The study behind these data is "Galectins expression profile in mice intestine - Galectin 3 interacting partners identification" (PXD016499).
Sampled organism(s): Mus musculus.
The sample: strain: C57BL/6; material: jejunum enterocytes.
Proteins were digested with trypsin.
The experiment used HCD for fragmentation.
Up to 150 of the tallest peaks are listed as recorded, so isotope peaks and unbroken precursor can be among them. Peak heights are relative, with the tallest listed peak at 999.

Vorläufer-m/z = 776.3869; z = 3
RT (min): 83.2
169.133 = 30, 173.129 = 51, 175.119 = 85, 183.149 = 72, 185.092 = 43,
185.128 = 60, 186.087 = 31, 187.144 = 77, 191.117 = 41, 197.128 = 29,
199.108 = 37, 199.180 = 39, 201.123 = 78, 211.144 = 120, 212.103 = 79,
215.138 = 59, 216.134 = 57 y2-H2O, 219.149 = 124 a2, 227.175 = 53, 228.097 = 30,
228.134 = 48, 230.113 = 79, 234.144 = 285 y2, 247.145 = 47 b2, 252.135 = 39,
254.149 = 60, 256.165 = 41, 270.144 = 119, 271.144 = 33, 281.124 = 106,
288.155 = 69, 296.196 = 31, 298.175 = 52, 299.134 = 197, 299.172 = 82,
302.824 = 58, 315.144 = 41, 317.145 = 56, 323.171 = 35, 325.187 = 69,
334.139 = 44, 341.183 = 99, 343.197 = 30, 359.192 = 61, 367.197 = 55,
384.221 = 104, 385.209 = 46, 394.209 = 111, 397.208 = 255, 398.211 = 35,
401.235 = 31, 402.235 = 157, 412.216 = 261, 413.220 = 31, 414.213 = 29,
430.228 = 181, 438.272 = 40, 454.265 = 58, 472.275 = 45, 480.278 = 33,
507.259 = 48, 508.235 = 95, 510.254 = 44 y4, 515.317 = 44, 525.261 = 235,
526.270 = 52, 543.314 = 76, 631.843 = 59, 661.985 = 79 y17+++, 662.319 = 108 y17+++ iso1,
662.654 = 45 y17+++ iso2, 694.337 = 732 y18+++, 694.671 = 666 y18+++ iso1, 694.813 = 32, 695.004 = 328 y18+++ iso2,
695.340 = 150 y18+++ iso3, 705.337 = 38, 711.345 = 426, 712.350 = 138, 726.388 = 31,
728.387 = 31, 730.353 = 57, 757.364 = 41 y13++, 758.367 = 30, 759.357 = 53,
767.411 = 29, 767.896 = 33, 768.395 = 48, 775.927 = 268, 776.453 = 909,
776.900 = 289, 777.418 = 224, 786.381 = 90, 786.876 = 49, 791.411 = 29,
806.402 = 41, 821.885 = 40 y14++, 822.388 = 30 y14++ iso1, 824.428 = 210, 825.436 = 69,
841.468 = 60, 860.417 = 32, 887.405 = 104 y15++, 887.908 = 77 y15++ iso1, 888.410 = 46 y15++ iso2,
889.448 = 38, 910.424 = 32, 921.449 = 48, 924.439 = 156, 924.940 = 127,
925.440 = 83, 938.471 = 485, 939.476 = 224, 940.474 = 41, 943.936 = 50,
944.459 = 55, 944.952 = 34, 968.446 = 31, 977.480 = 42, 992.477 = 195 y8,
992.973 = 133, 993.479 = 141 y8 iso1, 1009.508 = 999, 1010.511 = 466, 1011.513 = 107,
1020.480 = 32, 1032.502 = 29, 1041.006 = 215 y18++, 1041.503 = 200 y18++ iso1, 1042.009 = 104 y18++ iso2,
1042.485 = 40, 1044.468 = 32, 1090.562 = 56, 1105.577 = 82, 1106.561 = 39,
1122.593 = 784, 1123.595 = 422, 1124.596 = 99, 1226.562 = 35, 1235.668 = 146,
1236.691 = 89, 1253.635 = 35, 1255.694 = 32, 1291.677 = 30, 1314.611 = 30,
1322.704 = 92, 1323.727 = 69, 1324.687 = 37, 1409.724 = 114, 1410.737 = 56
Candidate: FVPPLMETVSSFRPNDFESK
Certainty: highly likely
Lower-ranked matches: none
Molecular formula: C106H159N25O32S | Monoisotopic mass: 2326.1304 Da | Error: +3.7 ppm | Intensity explained: 23% | Bond coverage: 8 of 19 | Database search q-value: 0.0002 | From protein: Breast cancer anti-estrogen resistance protein 3 homolog (Bcar3, Q9QZK2) | Protein positions: 499-518 | Species: Mus musculus | Measured neutral mass: 2326.139 Da
Probably mixed in: AASSLLANLWQYSK, 2+, precursor 776.41. Ions: b3 at 230.113, b4 at 317.145, y3 at 397.208, b5 at 430.228, y4 at 525.261, b6 at 543.314, y5 at 711.345, b8 at 728.387, y6 at 824.428, y7 at 938.471, y8 at 1009.508, y9 at 1122.593, y10 at 1235.668, y11 at 1322.704